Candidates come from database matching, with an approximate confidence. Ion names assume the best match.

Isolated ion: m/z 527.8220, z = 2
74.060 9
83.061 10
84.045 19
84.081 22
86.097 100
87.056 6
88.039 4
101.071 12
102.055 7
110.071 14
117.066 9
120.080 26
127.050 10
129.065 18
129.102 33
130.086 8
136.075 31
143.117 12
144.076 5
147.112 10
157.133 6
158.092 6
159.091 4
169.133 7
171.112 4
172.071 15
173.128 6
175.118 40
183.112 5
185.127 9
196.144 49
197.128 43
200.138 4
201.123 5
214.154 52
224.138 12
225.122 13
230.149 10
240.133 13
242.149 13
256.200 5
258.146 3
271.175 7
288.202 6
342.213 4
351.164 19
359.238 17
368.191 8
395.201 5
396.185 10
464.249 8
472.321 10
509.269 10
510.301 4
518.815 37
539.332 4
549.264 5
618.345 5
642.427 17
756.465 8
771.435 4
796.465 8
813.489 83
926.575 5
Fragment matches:
| m/z | ion |
|---|---|
| 84.05 | imm. Q-NH3 |
| 86.10 | imm. L/I |
| 87.06 | imm. N |
| 101.07 | a1 |
| 143.12 | internal IG-CO |
| 144.08 | internal GN-CO |
| 157.13 | internal LA-CO |
| 158.09 | y1-NH3 |
| 171.11 | internal IG |
| 172.07 | internal GN |
| 175.12 | y1 |
| 185.13 | internal LA |
| 214.15 | a2 |
| 224.14 | b2-H2O |
| 225.12 | b2-NH3 |
| 242.15 | b2 |
| 271.18 | a3 |
| 288.20 | y2 |
| 342.21 | y3-NH3 |
| 359.24 | y3 |
| 395.20 | b4-H2O |
| 396.19 | b4-NH3 |
| 472.32 | y4 |
| 509.27 | b5-NH3 |
| 518.82 | p-H2O++ |
| 642.43 | y6 |
| 756.47 | y7 |
| 796.47 | y8-NH3 |
| 813.49 | y8 |
| 926.58 | y9 |
Plausible peptides:
1. QIGNIGLAIR (prob. 99%)
Error: -0.0 ppm | Backbone bonds with an ion: 8 of 9 | Protein: leucine--tRNA ligase (PHATRDRAFT_11088, B7FUC3) | Protein positions: 904-913

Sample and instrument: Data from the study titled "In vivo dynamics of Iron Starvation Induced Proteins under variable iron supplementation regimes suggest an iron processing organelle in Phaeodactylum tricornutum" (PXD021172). The sample was taken from Phaeodactylum tricornutum. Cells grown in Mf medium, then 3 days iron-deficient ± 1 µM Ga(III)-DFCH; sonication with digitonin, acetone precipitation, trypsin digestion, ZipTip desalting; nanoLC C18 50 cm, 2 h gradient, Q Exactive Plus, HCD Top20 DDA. Sample conditions: material: cells. Peptides were generated by digestion with trypsin. Data were collected on Q Exactive Plus.